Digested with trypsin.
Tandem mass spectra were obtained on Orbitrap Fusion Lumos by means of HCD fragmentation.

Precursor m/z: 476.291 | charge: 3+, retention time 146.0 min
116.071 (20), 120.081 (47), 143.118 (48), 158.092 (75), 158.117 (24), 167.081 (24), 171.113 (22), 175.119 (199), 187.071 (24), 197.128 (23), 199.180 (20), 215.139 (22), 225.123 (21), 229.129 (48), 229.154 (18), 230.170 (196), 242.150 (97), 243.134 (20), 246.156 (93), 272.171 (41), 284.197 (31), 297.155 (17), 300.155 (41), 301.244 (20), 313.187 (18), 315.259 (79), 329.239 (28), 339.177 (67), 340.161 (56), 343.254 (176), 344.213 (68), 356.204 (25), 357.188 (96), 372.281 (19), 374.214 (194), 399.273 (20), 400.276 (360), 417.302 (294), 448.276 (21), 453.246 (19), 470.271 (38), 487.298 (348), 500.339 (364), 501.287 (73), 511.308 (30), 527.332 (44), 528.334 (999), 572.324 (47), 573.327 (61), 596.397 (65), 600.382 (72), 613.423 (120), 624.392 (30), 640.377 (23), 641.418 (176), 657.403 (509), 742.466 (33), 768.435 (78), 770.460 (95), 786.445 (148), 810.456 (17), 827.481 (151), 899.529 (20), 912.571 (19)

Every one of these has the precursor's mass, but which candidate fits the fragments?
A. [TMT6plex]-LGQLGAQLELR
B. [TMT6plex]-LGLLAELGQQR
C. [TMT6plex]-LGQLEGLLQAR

Selected: C, [TMT6plex]-LGQLEGLLQAR. Matched b and y ions: 7 for A, 3 for B and 14 for C.

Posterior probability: 0.99
Fragment assignments: 175.119 y1+; 246.156 y2+; 374.214 y3+; 487.298 y4+; 600.382 y5+; 657.403 y6+; 786.445 y7+; 899.529 y8+; 343.254 b1+; 400.276 b2+; 528.334 b3+; 641.418 b4+; 770.460 b5+; 827.481 b6+; 158.092 y1-NH3+; 229.129 y2-NH3+; 356.204 y3-H2O+; 357.188 y3-NH3+; 470.271 y4-NH3+; 640.377 y6-NH3+; 768.435 y7-H2O+; 511.308 b3-NH3+; 624.392 b4-NH3+; 810.456 b6-NH3+; 315.259 a1+; 372.281 a2+; 500.339 a3+; 613.423 a4+; 742.466 a5+; 143.118 internal GL-CO; 171.113 internal GL; 187.071 internal EG; 215.139 internal LE-CO; 225.123 internal LE-H2O; 242.150 internal QL; 243.134 internal LE; 284.197 internal GLL; 300.155 internal LEG; 313.187 internal LQA; 230.170 whole tag